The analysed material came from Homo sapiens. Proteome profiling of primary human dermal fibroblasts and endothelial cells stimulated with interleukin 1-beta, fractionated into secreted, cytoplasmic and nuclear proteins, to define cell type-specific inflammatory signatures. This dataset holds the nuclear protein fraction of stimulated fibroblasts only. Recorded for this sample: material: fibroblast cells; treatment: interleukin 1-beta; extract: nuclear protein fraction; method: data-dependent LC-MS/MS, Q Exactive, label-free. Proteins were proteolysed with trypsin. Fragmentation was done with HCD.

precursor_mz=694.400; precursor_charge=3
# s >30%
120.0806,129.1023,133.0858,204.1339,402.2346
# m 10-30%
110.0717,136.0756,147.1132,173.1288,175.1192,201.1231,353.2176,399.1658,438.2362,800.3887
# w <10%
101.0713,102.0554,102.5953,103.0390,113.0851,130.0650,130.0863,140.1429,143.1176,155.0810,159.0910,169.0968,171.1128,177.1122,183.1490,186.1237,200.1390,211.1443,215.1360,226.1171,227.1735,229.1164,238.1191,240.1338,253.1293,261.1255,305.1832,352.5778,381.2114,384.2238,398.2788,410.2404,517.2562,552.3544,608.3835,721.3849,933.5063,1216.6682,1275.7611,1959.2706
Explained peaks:
* 102.06 = a1
* 129.10 = y1-H2O
* 130.09 = y1-NH3
* 147.11 = y1
* 159.09 = imm W
* 186.12 = y2-H2O
* 204.13 = y2
* 305.18 = y3
* 381.21 = b4-H2O
* 384.22 = y4-H2O
* 398.28 = internal GIKV
* 399.17 = internal PWD
* 402.23 = y4
* 438.24 = b5-H2O
* 517.26 = y5
* 800.39 = y7
Proposed peptide: Q[+0.9840]GVLGIKVKIMLPWDPTGK
Conf.: 0.80
Alternatives: QGVLGIKVKIMLPWDPTGK with an M+1 precursor, 0.10
The 1 Da shift has two readings: isotope or deamidation.
Species: Homo sapiens | Measured neutral mass: 2080.178 Da